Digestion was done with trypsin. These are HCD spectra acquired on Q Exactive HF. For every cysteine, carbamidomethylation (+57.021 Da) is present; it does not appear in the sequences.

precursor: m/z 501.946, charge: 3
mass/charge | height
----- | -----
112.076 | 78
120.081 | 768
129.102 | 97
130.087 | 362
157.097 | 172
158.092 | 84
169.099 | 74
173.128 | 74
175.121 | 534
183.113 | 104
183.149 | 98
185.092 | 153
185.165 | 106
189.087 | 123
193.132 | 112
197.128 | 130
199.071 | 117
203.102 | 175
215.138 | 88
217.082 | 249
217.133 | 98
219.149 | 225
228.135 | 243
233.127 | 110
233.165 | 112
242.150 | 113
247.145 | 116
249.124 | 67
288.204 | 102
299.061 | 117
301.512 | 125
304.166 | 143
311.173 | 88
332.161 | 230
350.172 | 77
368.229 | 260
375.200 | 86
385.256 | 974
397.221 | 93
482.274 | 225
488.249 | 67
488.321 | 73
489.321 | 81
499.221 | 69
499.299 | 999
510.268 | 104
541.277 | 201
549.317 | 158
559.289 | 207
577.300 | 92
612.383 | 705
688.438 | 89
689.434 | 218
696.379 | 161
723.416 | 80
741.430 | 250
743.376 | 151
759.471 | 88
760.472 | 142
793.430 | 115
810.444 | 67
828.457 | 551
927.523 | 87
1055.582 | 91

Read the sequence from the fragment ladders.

The precursor m/z of 501.946 at charge 3+ translates to a neutral mass of 1502.816 Da.

Take water plus a proton (19.018) as the start and read the y series from the C-terminus:
y1 175.121: +156.103 = R
y2 288.204: +113.083 = L/I
y3 385.256: +97.052 = P
y4 499.299: +114.043 = N
y5 612.383: +113.084 = L/I
y6 741.430: +129.047 = E
y7 828.457: +87.027 = S
y8 927.523: +99.066 = V
y? 1055.582: +128.059 = a gap consistent with Q, or A + G
Last y -> MH+ (whole peptide): 448.24 = a gap, not read here

For the b series, read from the N-terminus and start from a proton (1.007):
b2 203.102: +202.095 = a gap consistent with A + M, or T + T
b3 350.172: +147.070 = F
b? 577.300: +227.128 = a gap consistent with A + R, or L/I + N, or Q + V

b 350.172 plus y 1055.582 differs from the neutral mass plus two protons by 99.08 = V

What the steps support is <202.095>FV<128.059>VSELNPLR; they leave the rest open. L is written for L/I.

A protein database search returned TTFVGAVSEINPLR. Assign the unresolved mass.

TT weighs 202.095, for the gap of 202.095.
GA weighs 128.059, for the gap of 128.059.
Calculated mass 1502.809 Da; observed 1502.816 Da.

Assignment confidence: 0.99
Fragment matches: 175.121 -> y1; 288.204 -> y2; 385.256 -> y3; 193.132 -> y3++; 499.299 -> y4; 612.383 -> y5; 741.430 -> y6; 828.457 -> y7; 927.523 -> y8; 1055.582 -> y10; 203.102 -> b2; 350.172 -> b3; 577.300 -> b6; 158.092 -> y1-NH3; 368.229 -> y3-NH3; 482.274 -> y4-NH3; 723.416 -> y6-H2O; 810.444 -> y7-H2O; 185.092 -> b2-H2O; 332.161 -> b3-H2O; 488.249 -> b5-H2O; 559.289 -> b6-H2O; 129.102 -> int. VG-CO; 157.097 -> int. VG; 189.087 -> int. SE-CO; 199.071 -> int. SE-H2O; 217.082 -> int. SE; 219.149 -> int. FV-CO; 228.135 -> int. IN; 247.145 -> int. FV; 249.124 -> int. TF; 304.166 -> int. FVG; 120.081 -> imm F
Further peaks fit a co-eluting peptide: AGLASLLLSR [z=2] - 242.150 -> b3; 488.321 -> y4; 688.438 -> y6; 759.471 -> y7